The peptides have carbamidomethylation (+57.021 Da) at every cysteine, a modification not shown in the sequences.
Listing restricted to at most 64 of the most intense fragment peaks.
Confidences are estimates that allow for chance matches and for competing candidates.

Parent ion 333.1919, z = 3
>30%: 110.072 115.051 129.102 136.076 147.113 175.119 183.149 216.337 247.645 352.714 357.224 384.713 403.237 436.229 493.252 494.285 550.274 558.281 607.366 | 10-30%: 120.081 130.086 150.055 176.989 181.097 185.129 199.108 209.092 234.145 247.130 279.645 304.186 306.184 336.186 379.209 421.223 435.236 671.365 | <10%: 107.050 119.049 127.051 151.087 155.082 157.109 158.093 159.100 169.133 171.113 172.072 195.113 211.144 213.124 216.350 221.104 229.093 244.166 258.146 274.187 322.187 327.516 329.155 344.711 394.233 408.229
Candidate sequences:
1) KTPLHM(ox)VR (confident, 99%)
Modified residues: oxidation on M6; Precursor error: -0.0 ppm; Matched intensity: 45%; Backbone bonds with an ion: 7 of 7; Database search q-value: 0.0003; Source protein: Elongation factor G (fusA, B9L7K0); Observed mass: 996.554 Da; Order not fixed by the main ion series: none
Identified fragments: 175.119 y1; 274.187 y2; 421.223 y3; 558.281 y4; 279.645 y4²⁺; 671.365 y5; 336.186 y5²⁺; 384.713 y6²⁺; 435.236 y7²⁺; 157.109 y1-H2O; 158.093 y1-NH3; 357.224 y3-CH4SO; 494.285 y4-CH4SO; 247.645 y4-CH4SO²⁺; 607.366 y5-CH4SO; 304.186 y5-CH4SO²⁺; 352.714 y6-CH4SO²⁺; 403.237 y7-CH4SO²⁺; 213.124 b2-NH3; 327.516 p-NH3³⁺; 110.072 imm H

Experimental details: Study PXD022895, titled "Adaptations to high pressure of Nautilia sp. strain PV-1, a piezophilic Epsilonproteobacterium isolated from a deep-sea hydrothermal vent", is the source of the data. The sample analysed here came from Nautilia sp. PV-1. Experimental condition: strain: PV-1; material: cells; genome: NZ_CP026530. Digestion protease: trypsin. Which instrument? Q Exactive HF.